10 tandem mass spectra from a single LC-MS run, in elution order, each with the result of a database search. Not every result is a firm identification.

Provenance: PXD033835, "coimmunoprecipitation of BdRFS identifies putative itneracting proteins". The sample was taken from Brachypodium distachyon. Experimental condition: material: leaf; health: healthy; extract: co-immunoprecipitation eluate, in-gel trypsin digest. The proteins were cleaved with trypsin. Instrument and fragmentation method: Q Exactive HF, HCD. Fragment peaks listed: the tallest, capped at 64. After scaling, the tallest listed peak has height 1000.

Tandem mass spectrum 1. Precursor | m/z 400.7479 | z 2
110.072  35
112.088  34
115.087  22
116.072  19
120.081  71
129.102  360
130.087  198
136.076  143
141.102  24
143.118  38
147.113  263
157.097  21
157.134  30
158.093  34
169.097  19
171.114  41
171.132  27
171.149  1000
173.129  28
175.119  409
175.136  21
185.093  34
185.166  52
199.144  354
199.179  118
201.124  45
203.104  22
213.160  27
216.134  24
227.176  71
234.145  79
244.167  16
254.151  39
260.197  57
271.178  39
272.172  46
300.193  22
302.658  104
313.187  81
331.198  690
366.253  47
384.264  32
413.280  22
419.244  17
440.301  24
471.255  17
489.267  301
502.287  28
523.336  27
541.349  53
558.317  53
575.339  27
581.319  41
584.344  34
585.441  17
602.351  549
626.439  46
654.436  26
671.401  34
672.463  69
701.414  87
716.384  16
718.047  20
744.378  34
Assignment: VVISAPSK
Reliability: 0.90
Molecular formula: C36H65N9O11 | Share of listed intensity explained: 68%
Fragment annotation: 129.102 [y1-H2O+]; 130.087 [y1-NH3+]; 141.102 [int AP-CO]; 147.113 [y1+]; 157.097 [int PS-CO]; 169.097 [int AP]; 171.149 [a2+]; 173.129 [int IS-CO]; 185.093 [int PS]; 185.166 [int VI-CO]; 199.144 [b2+]; 201.124 [int IS]; 213.160 [int VI]; 216.134 [y2-H2O+]; 234.145 [y2+]; 300.193 [int VIS]; 313.187 [y3-H2O+]; 331.198 [y3+]; 471.255 [y5-H2O+]; 489.267 [y5+]; 584.344 [y6-H2O+]; 602.351 [y6+]; 701.414 [y7+]

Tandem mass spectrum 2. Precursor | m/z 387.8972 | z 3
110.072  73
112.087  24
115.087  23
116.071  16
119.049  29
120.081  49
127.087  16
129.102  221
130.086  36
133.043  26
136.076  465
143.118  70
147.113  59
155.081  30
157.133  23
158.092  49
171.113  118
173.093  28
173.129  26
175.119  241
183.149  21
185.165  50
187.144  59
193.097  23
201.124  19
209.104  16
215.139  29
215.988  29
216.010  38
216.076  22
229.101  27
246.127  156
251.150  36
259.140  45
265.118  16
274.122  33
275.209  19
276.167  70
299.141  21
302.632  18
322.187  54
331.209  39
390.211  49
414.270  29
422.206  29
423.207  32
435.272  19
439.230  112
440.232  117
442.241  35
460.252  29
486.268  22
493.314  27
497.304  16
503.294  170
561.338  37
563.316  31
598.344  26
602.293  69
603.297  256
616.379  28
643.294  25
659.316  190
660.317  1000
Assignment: IHAIYAAFKK
Reliability: 0.75
Fragment annotation: 110.072 [imm H]; 120.081 [imm F]; 129.102 [y1-H2O+]; 130.086 [y1-NH3+]; 136.076 [imm Y]; 147.113 [y1+]; 251.150 [b2+]; 275.209 [y2+]; 322.187 [b3+]; 435.272 [b4+]; 493.314 [y4+]

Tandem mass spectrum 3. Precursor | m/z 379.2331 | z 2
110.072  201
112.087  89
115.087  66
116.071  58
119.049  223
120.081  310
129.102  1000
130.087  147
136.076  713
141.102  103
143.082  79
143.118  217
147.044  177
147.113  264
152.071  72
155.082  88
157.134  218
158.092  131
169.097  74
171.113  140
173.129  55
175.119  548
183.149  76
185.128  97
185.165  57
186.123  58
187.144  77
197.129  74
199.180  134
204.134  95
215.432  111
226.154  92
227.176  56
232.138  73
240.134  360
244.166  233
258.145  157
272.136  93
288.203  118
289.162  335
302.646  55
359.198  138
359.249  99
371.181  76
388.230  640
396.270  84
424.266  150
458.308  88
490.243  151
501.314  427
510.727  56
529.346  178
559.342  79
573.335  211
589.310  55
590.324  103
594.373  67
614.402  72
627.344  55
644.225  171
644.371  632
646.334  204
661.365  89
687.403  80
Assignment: IADGLLR
Reliability: 0.75
Fragment annotation: 112.087 [imm R-NH3]; 157.134 [a2+]; 158.092 [y1-NH3+]; 175.119 [y1+]; 185.128 [b2+]; 288.203 [y2+]; 458.308 [y4+]; 573.335 [y5+]; 627.344 [y6-NH3+]; 644.371 [y6+]

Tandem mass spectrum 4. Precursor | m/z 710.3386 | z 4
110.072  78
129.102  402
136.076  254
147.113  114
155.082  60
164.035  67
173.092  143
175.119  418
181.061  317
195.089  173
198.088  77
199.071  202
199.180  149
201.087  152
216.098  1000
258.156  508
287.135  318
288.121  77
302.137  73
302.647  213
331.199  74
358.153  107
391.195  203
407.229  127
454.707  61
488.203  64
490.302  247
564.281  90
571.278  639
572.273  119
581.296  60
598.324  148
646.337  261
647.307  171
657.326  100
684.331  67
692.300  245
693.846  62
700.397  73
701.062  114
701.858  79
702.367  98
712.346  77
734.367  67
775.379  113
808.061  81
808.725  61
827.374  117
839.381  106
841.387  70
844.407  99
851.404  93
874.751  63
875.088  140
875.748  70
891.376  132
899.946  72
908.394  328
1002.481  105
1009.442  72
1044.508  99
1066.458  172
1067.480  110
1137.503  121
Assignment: unassigned

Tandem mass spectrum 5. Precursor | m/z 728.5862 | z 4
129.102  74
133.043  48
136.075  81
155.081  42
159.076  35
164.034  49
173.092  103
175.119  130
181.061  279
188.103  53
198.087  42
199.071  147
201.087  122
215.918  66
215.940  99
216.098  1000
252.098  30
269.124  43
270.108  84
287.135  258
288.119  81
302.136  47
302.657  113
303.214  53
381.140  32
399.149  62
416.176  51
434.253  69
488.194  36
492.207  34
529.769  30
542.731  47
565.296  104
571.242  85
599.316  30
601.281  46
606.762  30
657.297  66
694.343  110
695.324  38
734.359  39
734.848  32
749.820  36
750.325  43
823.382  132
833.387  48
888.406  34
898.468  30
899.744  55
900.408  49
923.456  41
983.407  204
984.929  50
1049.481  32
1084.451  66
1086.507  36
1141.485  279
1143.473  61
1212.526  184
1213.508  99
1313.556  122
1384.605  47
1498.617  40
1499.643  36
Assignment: unassigned
A peptide near this m/z would explain some peaks: SQAETGEIKGHYLNATAGTC(+57.02)EEMMKR, 4+, precursor 728.84. Ions: 175.119 [y1+]; 216.098 [b2+]; 287.135 [b3+]; 303.214 [y2+]; 416.176 [b4+]; 434.253 [y3+]; 565.296 [y4+]; 823.382 [y6+]; 983.407 [y7+]; 1084.451 [y8+]; 1141.485 [y9+]; 1313.556 [y11+]; 1384.605 [y12+]

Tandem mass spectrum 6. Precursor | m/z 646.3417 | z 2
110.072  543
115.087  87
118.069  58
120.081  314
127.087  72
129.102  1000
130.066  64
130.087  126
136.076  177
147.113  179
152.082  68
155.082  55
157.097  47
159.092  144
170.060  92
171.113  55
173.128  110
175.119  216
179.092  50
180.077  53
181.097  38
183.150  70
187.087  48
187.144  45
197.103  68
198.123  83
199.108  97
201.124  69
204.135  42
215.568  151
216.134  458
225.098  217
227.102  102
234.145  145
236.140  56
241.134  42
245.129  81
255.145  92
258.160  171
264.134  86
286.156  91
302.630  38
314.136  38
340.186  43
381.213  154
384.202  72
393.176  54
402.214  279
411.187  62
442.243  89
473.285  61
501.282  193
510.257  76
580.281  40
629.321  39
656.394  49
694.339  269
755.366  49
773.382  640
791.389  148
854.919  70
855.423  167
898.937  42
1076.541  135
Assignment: no confident match

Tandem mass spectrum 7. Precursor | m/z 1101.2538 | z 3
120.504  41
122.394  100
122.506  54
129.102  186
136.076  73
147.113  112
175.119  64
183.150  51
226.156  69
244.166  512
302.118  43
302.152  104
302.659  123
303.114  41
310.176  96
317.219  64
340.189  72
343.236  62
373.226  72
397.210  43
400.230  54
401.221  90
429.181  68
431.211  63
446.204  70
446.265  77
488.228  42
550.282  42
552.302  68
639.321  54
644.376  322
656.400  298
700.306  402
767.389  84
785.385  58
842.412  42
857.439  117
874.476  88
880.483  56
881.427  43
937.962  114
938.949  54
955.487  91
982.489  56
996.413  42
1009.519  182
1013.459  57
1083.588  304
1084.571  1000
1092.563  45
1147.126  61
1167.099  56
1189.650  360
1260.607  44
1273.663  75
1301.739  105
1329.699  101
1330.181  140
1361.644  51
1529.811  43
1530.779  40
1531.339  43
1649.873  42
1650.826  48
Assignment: none found

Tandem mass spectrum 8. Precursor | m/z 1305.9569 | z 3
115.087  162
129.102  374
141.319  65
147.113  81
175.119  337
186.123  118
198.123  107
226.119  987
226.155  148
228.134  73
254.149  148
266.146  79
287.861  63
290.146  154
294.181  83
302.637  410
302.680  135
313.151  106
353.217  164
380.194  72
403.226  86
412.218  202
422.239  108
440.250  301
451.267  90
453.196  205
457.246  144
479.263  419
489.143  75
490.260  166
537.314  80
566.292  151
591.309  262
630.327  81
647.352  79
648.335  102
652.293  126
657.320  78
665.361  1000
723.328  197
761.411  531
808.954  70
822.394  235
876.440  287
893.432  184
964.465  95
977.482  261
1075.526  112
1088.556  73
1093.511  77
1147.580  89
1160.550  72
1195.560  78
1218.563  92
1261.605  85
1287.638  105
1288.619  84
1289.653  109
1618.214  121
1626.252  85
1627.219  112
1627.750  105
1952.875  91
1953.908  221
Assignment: no reliable match

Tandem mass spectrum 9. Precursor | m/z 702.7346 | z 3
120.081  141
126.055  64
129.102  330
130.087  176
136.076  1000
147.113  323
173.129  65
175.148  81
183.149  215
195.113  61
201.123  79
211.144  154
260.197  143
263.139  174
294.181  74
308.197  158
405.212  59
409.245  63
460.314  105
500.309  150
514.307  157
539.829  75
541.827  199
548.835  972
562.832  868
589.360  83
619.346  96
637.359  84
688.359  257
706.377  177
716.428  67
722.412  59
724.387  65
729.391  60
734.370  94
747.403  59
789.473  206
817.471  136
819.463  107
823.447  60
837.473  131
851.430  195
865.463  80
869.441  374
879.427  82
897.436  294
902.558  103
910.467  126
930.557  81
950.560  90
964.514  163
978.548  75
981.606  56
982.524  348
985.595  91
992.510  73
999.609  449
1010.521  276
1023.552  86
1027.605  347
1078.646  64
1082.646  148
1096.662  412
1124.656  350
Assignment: unidentified

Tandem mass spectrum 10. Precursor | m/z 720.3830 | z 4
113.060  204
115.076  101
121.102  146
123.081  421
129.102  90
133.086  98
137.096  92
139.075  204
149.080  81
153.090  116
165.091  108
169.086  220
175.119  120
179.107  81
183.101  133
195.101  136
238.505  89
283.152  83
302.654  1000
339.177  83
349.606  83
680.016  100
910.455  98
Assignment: not identified